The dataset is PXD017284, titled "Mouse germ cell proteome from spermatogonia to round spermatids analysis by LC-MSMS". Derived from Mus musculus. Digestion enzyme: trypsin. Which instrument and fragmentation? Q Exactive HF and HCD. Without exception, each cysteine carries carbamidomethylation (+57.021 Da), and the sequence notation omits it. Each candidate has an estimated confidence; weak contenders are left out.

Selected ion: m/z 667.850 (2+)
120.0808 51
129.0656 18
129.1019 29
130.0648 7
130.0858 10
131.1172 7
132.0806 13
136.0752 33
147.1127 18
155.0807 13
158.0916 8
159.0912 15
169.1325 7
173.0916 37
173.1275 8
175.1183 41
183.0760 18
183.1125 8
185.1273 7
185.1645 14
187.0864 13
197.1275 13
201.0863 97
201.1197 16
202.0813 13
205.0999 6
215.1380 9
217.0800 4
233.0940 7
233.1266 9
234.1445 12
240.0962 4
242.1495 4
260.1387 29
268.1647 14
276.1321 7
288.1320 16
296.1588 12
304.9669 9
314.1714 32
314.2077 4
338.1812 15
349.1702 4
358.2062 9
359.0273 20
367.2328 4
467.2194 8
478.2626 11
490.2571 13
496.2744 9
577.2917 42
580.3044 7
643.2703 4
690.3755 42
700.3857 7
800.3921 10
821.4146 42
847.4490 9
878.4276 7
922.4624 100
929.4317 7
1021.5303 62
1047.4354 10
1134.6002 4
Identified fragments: 175.12 is y1 +R, 490.26 is y4 +SVE, 577.29 is y5 +S, 690.38 is y6 +I, 821.41 is y7 +M, 922.46 is y8 +T, 1021.53 is y9 +V, 201.09 is b2 +EA, 314.17 is b3 +I, 158.09 is y1-NH3, 183.08 is b2-H2O, 296.16 is b3-H2O, 496.27 is b5-H2O, 173.09 is a2, 185.13 is internal-AI, 205.10 is internal-TM-CO, 233.09 is internal-TM, 314.21 is internal-IVT
Best hit: EAIVTMISSVER 99%
Elemental formula: C56H99N15O20S | Monoisotopic mass: 1333.6912 Da | Matched intensity: 51% | Order not fixed by the main ion series: E1-A2, S9-E11
Likely interfering peptide: KLISEEFVQEGYLEYR (3+, m/z 668.34): 338.18 is y2, 467.22 is y3, 580.30 is y4, 700.39 is b6, 800.39 is y6, 847.45 is b7, 929.43 is y7